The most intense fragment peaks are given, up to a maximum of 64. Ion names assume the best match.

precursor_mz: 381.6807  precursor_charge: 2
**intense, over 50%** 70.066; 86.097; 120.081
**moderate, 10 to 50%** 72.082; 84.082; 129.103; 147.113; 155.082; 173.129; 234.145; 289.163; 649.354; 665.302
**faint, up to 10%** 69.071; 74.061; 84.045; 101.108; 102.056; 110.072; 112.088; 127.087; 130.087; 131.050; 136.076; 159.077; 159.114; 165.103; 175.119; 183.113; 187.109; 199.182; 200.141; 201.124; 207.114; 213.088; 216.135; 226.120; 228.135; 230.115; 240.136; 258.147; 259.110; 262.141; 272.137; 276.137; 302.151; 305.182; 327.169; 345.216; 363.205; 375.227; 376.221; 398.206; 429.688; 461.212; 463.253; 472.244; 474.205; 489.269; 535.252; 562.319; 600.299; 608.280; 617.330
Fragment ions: imm(P) = 70.066, imm(R-NH3) = 112.088, imm(F) = 120.081, a2 = 127.087, b2 = 155.082, y1 = 175.119, y2-NH3 = 272.137, y2 = 289.163, b3 = 302.151, y4 = 461.212, b5 = 474.205, y5 = 608.280, y6 = 665.302
Peptide call: PGFGDNR, 95%
Molecular formula: C32H47N11O11; Calculated mass: 761.3457 Da; Explained intensity: 41%; Cleavages seen: 5 of 6; Precursor neutral mass: 761.347 Da

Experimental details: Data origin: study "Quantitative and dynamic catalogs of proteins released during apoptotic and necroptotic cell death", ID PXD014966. Species of origin: Homo sapiens. Conditions of this sample: treatment: vehicle (DMSO); time: 7 h; method: label-free. Digestion of the proteins employed trypsin. Peptides were fragmented with HCD.